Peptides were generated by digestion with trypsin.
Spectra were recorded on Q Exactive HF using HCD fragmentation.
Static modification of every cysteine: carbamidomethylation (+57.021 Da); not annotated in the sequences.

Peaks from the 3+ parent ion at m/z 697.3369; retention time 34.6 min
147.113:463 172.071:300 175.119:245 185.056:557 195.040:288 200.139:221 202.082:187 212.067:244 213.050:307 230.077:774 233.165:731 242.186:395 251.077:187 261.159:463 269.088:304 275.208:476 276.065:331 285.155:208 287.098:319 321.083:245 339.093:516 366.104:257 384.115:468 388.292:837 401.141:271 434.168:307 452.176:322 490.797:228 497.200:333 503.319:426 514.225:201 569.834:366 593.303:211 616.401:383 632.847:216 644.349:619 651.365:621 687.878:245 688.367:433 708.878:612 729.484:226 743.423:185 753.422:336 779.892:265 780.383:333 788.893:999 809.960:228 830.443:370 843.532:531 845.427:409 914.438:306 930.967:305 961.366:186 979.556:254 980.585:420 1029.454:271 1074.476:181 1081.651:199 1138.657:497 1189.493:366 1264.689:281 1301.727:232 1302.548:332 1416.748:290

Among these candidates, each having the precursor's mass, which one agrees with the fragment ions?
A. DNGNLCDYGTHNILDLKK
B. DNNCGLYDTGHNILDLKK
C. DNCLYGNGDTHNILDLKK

A
Series b and y, matched ions: 21 for A, 15 for B and 12 for C.

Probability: 99%
Fragment annotation:
* 147.113 = y1
* 172.071 = int NG
* 202.082 = a2
* 212.067 = b2-H2O
* 213.050 = b2-NH3
* 230.077 = b2
* 242.186 = int LK
* 269.088 = b3-H2O
* 275.208 = y2
* 276.065 = int CD
* 285.155 = int GNL
* 287.098 = b3
* 384.115 = b4-NH3
* 388.292 = y3
* 401.141 = b4
* 490.797 = y8++
* 497.200 = b5-NH3
* 503.319 = y4
* 514.225 = b5
* 569.834 = y10++
* 616.401 = y5
* 651.365 = y11++
* 708.878 = y12++
* 729.484 = y6
* 779.892 = y13-H2O++
* 780.383 = y13-NH3++
* 788.893 = y13++
* 843.532 = y7
* 930.967 = y16++
* 980.585 = y8
* 1138.657 = y10
* 1301.727 = y11
* 1416.748 = y12